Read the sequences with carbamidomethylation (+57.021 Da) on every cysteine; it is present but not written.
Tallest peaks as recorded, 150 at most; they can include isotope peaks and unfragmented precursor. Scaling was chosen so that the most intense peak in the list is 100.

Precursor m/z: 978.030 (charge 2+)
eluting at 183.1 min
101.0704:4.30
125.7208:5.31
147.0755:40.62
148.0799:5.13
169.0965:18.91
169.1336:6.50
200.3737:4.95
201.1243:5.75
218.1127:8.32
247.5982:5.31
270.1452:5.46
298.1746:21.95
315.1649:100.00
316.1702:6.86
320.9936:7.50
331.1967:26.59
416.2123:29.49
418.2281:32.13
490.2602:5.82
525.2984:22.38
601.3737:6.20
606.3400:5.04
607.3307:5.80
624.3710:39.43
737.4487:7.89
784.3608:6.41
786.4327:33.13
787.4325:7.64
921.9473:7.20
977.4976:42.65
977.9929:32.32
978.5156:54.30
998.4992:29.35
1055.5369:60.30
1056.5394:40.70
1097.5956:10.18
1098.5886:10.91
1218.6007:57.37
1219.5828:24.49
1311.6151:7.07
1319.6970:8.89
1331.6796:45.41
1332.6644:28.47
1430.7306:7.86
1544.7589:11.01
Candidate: PVTLNVLYGPDGPTISPSK
ID confidence: 99%
Modifications: none | Calculated monoisotopic mass: 1954.0411 Da | Bonds covered: 9 of 18 | Order taken from the database: P1-T3, L4-N5, P10-D11, G12-I15, P17-K19
Assignments: y3 (331.20); y4 (418.23); y8 (786.43); y10 (998.50); y11 (1055.54); y12 (1218.60); y13 (1331.68); y14 (1430.73); b3 (298.17); b5 (525.30); b6 (624.37); b7 (737.45); b6-NH3 (607.33); a2 (169.13); internal VT (201.12); y8 isotope (787.43); y11 isotope (1056.54)

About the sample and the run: Species sampled: Homo sapiens. Frag. method: HCD.